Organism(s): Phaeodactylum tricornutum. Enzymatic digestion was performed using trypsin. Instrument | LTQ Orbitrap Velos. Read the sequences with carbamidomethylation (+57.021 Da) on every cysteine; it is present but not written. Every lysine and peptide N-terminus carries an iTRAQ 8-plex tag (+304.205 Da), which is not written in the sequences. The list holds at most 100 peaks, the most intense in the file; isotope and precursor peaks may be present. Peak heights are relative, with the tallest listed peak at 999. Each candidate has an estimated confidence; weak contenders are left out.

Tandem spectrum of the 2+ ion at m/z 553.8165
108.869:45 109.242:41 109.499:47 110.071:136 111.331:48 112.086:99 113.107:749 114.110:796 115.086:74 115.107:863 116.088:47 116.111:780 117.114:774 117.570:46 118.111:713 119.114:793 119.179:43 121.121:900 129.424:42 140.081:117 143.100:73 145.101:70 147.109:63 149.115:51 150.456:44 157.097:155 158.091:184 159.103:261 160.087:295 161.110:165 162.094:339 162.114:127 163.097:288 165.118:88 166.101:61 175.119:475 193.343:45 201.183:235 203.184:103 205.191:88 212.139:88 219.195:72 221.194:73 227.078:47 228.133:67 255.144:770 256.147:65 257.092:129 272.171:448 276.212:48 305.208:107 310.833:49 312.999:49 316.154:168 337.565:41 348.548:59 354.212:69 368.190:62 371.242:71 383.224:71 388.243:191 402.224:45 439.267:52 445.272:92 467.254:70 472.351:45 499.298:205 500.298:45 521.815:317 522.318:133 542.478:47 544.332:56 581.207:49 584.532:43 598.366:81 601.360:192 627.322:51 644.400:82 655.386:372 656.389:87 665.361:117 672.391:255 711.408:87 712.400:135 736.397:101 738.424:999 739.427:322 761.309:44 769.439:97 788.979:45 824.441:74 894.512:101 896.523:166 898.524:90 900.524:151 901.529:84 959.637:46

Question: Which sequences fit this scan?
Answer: M[Oxidation]GVGAVPR (secure, 99%)

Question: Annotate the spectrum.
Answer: 175.119: y1; 272.171: y2; 371.242: y3; 499.298: y5; 598.366: y6; 655.386: y7; 665.361: b4; 736.397: b5; 158.091: y1-NH3; 255.144: y2-NH3; 354.212: y3-NH3; 445.272: b2-CH4SO; 601.360: b4-CH4SO; 521.815: precursor-CH4SO²⁺; 228.133: int. VGA; 112.086: imm R-NH3; 113.107: reporter ion; 114.110: reporter ion; 115.107: reporter ion; 116.111: reporter ion; 117.114: reporter ion; 118.111: reporter ion; 119.114: reporter ion; 121.121: reporter ion; 256.147: y2-NH3 13C; 500.298: y5 13C; 522.318: precursor-CH4SO²⁺ 13C; 656.389: y7 13C

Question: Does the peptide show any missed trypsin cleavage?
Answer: The peptide contains none.